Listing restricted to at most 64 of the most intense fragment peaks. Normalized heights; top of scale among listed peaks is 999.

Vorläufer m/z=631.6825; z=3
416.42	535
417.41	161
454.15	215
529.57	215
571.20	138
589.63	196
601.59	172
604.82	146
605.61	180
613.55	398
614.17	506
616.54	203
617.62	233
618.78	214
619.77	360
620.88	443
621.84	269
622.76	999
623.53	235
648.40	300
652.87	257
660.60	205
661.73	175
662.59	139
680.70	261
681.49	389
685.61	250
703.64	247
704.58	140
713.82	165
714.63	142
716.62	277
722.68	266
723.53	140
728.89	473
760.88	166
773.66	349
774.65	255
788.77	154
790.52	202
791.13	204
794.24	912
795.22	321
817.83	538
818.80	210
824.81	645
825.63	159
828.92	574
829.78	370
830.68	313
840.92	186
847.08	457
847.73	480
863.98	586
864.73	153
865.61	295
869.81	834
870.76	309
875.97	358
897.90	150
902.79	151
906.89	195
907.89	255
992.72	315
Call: SIREDDYLKLEIASLK
Probability: 90%
Theoretical neutral mass: 1892.0255 Da; Mass error: +0.1 ppm; Cleavages seen: 5 of 15; Measured neutral mass: 1892.026 Da
Marked peaks:
416.42	535 (unknown)
417.41	161 (unknown)
454.15	215 (unknown)
529.57	215 (unknown)
571.20	138 (unknown)
589.63	196 (y10 2+)
601.59	172 (unknown)
604.82	146 (unknown)
605.61	180 (unknown)
613.55	398 (unknown)
614.17	506 (unknown)
616.54	203 (unknown)
617.62	233 (b10 2+)
618.78	214 (unknown)
619.77	360 (unknown)
620.88	443 (unknown)
621.84	269 (unknown)
622.76	999 (unknown)
623.53	235 (unknown)
648.40	300 (unknown)
652.87	257 (unknown)
660.60	205 (unknown)
661.73	175 (unknown)
662.59	139 (unknown)
680.70	261 (unknown)
681.49	389 (unknown)
685.61	250 (unknown)
703.64	247 (unknown)
704.58	140 (unknown)
713.82	165 (unknown)
714.63	142 (unknown)
716.62	277 (unknown)
722.68	266 (unknown)
723.53	140 (unknown)
728.89	473 (unknown)
760.88	166 (unknown)
773.66	349 (y7)
774.65	255 (unknown)
788.77	154 (unknown)
790.52	202 (unknown)
791.13	204 (unknown)
794.24	912 (unknown)
795.22	321 (unknown)
817.83	538 (b14 2+)
818.80	210 (unknown)
824.81	645 (unknown)
825.63	159 (unknown)
828.92	574 (unknown)
829.78	370 (unknown)
830.68	313 (unknown)
840.92	186 (unknown)
847.08	457 (y14 2+)
847.73	480 (unknown)
863.98	586 (unknown)
864.73	153 (unknown)
865.61	295 (unknown)
869.81	834 (unknown)
870.76	309 (unknown)
875.97	358 (unknown)
897.90	150 (unknown)
902.79	151 (unknown)
906.89	195 (unknown)
907.89	255 (unknown)
992.72	315 (unknown)

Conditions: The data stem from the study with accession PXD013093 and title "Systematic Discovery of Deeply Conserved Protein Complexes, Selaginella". The sample originates from Selaginella moellendorffii. Conditions of this sample: run type: fraction series; material: green tissue; extract: native protein extract, size exclusion chromatography; fraction: SEC fraction 23. Digestion enzyme: trypsin. The instrument used was Orbitrap Fusion Lumos. Fragment tolerance: 0.5 m/z.